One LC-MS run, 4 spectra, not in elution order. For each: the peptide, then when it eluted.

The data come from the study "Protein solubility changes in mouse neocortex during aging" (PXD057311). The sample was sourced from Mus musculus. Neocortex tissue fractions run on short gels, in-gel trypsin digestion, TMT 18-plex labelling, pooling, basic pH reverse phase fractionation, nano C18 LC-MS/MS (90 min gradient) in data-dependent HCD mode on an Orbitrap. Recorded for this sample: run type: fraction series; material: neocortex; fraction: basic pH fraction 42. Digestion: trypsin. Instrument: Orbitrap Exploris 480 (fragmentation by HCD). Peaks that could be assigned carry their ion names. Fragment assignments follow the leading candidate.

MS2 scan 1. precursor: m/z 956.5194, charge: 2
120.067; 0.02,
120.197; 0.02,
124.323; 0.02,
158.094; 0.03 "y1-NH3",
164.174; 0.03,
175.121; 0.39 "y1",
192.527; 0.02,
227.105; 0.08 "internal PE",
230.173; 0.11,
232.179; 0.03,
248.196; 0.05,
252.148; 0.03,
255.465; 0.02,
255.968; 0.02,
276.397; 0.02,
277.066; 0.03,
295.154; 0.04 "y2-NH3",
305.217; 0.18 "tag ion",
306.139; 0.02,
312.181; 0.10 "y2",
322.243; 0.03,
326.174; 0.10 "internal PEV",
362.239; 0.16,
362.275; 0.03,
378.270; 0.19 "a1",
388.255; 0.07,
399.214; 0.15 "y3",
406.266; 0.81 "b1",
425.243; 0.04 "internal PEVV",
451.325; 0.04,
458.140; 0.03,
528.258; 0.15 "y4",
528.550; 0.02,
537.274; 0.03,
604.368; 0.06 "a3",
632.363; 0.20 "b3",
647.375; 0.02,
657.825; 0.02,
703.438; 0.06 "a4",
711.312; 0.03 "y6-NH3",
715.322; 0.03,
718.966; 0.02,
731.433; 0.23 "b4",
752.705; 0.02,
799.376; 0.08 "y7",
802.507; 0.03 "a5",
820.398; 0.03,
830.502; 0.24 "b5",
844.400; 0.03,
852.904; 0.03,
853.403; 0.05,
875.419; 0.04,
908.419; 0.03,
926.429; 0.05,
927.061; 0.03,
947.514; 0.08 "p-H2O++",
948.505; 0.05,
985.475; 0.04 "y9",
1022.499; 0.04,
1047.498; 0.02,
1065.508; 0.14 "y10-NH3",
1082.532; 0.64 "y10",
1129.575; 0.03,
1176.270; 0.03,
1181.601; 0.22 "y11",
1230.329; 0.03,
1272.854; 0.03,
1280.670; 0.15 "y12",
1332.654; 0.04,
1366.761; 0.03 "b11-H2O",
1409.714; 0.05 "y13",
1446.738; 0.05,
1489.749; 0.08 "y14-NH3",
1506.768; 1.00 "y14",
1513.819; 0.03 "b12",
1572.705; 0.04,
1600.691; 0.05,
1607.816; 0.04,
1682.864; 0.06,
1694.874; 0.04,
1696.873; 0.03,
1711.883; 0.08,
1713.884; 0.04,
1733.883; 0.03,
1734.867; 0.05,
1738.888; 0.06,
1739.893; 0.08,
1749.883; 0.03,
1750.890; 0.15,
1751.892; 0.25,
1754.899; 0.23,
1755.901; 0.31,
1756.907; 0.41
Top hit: [TMTpro]-TPEVVPSVAAEESHR
Confidence: almost certain
Could also be: n/a
RT (min): 58.3

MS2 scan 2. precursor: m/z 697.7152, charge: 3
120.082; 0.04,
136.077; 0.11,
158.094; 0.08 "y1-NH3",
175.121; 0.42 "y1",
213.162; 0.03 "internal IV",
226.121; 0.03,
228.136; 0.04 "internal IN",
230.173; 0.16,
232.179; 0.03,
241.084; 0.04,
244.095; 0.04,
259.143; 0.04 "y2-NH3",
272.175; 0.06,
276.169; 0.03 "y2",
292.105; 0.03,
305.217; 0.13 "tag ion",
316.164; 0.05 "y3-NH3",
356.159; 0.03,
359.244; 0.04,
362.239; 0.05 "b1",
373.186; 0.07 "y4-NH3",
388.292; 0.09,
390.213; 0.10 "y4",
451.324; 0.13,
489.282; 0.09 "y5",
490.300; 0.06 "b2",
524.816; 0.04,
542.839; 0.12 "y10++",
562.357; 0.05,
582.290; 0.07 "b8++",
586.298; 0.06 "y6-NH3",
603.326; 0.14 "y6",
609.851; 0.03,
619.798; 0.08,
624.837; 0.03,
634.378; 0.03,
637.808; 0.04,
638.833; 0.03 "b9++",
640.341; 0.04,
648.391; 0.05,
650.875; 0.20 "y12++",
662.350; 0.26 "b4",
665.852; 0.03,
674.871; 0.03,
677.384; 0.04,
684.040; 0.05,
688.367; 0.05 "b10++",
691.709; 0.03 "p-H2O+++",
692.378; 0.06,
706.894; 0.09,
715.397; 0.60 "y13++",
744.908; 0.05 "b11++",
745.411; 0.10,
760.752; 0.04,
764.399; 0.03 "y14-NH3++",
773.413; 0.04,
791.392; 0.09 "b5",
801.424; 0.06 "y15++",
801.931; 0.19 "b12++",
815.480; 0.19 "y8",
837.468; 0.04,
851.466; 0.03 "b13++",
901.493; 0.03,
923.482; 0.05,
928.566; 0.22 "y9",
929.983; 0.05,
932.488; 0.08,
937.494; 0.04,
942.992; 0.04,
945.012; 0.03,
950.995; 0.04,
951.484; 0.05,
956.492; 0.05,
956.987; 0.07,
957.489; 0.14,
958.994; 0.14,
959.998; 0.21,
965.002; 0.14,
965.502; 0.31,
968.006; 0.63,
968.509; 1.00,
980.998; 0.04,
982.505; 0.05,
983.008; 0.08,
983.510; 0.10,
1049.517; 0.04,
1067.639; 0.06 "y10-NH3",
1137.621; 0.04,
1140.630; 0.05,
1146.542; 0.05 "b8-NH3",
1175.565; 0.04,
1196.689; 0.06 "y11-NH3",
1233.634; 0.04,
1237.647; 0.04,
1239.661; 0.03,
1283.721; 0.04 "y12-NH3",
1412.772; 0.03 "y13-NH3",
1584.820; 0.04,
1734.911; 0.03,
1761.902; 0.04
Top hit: [TMTpro]-GQGDESERIVINVGGTR
Confidence: almost certain
Could also be: n/a
RT (min): 52.7

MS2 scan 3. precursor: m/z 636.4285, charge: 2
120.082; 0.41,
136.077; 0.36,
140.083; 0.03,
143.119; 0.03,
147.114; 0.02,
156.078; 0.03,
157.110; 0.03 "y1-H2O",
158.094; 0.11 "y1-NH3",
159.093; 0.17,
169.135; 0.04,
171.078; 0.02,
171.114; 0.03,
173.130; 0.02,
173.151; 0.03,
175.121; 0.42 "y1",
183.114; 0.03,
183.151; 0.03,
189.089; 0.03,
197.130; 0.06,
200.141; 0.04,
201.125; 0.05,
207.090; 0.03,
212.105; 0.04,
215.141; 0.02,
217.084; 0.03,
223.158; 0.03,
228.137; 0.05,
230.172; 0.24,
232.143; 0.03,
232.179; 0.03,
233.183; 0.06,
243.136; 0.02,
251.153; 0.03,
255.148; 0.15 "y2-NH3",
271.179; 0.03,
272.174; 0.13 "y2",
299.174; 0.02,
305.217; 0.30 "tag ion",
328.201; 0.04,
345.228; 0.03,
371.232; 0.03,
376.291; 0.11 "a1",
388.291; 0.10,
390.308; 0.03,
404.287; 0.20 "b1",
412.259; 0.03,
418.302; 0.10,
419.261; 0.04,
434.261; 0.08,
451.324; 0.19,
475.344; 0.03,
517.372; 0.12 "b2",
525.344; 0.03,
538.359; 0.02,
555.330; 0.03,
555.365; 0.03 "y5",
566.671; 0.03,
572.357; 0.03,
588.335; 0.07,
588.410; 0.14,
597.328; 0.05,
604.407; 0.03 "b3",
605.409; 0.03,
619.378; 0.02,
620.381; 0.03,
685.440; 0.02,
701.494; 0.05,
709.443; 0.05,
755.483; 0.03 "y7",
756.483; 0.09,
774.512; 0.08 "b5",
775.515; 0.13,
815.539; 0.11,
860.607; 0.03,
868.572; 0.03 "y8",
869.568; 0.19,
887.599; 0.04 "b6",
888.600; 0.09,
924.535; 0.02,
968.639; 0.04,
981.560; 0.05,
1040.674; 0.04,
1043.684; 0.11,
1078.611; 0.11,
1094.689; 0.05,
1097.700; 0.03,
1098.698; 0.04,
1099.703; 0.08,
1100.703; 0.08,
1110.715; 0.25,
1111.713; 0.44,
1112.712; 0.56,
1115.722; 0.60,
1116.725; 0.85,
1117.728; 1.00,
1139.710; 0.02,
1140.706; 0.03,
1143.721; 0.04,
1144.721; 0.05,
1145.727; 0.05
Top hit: [TMTpro]-VISLGLLPR
Confidence: almost certain
Could also be: n/a
RT (min): 91.7

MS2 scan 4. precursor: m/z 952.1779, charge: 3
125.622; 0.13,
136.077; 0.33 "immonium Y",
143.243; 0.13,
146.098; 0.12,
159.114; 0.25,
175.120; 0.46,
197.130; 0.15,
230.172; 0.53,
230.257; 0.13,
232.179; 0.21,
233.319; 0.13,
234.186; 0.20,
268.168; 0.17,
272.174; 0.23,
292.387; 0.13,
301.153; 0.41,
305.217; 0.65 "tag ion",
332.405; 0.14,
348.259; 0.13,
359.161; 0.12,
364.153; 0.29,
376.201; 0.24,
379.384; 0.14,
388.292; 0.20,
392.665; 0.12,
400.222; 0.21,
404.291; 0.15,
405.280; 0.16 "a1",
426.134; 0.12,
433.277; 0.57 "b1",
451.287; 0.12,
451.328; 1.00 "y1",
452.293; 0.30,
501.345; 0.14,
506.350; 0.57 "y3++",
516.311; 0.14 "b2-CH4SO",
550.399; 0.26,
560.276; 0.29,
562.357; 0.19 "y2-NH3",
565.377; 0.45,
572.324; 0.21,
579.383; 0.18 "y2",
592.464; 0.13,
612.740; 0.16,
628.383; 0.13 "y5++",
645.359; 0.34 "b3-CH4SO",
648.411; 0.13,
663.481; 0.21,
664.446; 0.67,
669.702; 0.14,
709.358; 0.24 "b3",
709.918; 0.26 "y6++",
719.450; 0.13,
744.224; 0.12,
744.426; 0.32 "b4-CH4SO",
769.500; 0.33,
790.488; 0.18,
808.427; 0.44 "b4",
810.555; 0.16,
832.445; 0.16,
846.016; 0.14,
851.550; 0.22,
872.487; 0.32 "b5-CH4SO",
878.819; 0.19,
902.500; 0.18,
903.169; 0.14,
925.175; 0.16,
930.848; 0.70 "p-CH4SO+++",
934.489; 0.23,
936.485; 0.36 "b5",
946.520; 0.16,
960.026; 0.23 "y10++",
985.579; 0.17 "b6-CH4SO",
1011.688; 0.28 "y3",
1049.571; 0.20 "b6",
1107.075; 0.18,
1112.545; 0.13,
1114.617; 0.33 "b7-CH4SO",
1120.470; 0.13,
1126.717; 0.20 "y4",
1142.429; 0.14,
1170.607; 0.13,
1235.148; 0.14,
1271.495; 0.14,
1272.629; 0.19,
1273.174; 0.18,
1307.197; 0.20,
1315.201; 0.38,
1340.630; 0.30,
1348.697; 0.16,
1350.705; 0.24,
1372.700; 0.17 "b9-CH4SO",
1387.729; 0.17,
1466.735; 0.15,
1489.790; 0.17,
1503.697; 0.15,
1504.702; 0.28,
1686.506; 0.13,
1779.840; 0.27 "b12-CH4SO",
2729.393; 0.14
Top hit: [TMTpro]-QM[Oxidation]EVQLEEEYEDK[TMTpro]QK[TMTpro]
Confidence: almost certain
Could also be: n/a
RT (min): 84.0